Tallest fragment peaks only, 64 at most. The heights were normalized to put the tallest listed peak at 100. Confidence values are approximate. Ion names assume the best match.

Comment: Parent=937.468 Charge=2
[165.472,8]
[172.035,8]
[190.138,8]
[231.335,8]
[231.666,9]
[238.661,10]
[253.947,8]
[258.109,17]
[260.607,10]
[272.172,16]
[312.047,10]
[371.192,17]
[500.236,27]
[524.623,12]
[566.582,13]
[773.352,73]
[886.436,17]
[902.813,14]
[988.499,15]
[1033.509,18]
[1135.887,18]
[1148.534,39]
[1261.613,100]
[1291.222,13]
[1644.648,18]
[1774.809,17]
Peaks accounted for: y2 +PR = 272.172, y7 = 773.352, y8 +I = 886.436, y9 +F = 1033.509, y10 +D = 1148.534, y11 +L = 1261.613, b3 +LEQ = 371.192, b4 +E = 500.236, b8 = 988.499, internal-EQ = 258.109
Proposed sequence: LEQEILDFIGNNESPR (prob. 99%)
Modifications: none | Cleavages seen: 8 of 15 | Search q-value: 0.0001 | Source protein: R3H domain containing 1 (R3hdm1, E9Q9Q2) | Taxon: Mus musculus | Measured neutral mass: 1872.921 Da | Order not shown by the fragments: L1-Q3, G10-S14, P15-R16

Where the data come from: Organism: Mus musculus. Sample conditions: material: RNA pull-down eluate from differentiated neuronal cell lysate; extract: desthiobiotinylated RNA affinity purification. Protease used: trypsin. Recorded on Q Exactive HF. Processing: isotope clusters collapsed and converted to charge 1; other peaks left as measured.